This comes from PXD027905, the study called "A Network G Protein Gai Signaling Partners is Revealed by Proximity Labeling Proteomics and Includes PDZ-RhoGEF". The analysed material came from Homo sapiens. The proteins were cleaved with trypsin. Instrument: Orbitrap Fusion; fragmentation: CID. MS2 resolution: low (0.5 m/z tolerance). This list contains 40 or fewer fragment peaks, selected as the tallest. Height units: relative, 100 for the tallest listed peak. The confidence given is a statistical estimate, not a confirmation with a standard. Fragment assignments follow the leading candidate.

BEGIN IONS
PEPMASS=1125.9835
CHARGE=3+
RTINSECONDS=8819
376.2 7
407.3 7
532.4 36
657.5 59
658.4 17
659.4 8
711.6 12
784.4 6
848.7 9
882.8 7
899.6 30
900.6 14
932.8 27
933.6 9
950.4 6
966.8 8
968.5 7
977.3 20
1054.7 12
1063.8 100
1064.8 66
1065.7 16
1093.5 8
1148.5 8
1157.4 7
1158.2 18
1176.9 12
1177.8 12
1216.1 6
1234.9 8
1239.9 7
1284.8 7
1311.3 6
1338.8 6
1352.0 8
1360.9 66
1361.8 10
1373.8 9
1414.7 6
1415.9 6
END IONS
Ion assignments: {"y1": 376.2, "y8(2+)": 532.4, "y4": 657.5, "y4 isotope": 658.4, "b5": 711.6, "b14(2+)": 848.7, "b7": 899.6, "b7 isotope": 900.6, "b16-18(2+)": 932.8, "y7": 966.8, "b17(2+)": 977.3, "y8": 1063.8, "y8 isotope": 1064.8, "b20(2+)": 1157.4, "y9": 1176.9}
Possible sequences:
1) (+229.16)-LIAALSTPSQQVQESVASC(+57.02)LPPLVPAIK(+229.16), 90%
Theoretical neutral mass: 3374.9253 Da
Error: +1.0 ppm
Cleavages seen: 9 of 27
Protein match: Stalled ribosome sensor GCN1 (GCN1, Q92616)
Position in protein: 1344-1371
Protein's organism: Homo sapiens
Order not fixed by the main ion series: L1-L5, S6-T7, P8-E14, S15-A17, S18-C19, P22-V24, P25-I27